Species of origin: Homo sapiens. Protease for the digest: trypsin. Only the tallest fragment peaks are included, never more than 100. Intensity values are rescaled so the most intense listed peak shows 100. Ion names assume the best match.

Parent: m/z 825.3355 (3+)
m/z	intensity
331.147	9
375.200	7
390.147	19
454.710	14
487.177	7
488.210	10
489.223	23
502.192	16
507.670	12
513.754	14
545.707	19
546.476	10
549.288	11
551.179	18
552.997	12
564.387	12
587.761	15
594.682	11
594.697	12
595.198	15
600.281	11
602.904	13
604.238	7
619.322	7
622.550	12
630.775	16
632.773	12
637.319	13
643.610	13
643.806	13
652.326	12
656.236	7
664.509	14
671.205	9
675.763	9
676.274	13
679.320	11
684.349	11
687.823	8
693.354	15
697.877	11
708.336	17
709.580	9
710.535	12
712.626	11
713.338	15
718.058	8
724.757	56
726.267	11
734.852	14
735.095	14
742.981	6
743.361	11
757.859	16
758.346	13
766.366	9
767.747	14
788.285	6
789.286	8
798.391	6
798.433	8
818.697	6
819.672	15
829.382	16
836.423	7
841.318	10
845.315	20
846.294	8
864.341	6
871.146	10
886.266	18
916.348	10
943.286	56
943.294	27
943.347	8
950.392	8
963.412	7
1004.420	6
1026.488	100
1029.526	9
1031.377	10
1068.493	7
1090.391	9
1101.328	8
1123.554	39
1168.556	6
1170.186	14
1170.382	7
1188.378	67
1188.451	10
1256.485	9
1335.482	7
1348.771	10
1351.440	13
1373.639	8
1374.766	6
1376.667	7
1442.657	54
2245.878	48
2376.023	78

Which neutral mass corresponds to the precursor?
Mass (neutral) 2472.985 Da, computed as (m/z − 1.00728) × 3.

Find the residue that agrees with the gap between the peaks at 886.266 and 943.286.
That is a gap of 57.020, so it matches glycine (G) (residue mass 57.021).

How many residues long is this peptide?
It contains 21 residues.

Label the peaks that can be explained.
y2	390.15
y4	604.24
y6	886.27
y7	943.29
y8++	507.67
y9++	551.18
y10	1188.38
y10++	594.70
y11	1351.44
y12++	724.76
y19	2245.88
b7	798.39
b9	1026.49
b9++	513.75
b10	1123.55
b11++	643.81
b12	1373.64
b14++	766.37
y6-H3PO4	788.29
y7-H3PO4	845.32
y8-H3PO4	916.35
y9-H3PO4++	502.19
y10-H3PO4	1090.39
y10-H2O	1170.38
y10-H3PO4++	545.71
y12-H3PO4++	675.76
b13-H2O	1442.66
b16-H3PO4++	829.38
precursor-NH3+++	819.67
y10++ iso1	595.20

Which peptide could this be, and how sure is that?
IDFVAHDDIPYSSAGS[Phospho]DDVY[Phospho]K
Confidence: 0.99
Lower-ranked matches: none close

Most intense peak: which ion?
Peak m/z 1026.488 -> b9: the first 9 residues (IDFVAHDDI), charge 1+.

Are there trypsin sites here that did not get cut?
No, none.

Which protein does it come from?
Choline-phosphate cytidylyltransferase A (PCYT1A, P49585), residues 163 to 183; it is shared, with other genes numbering 1.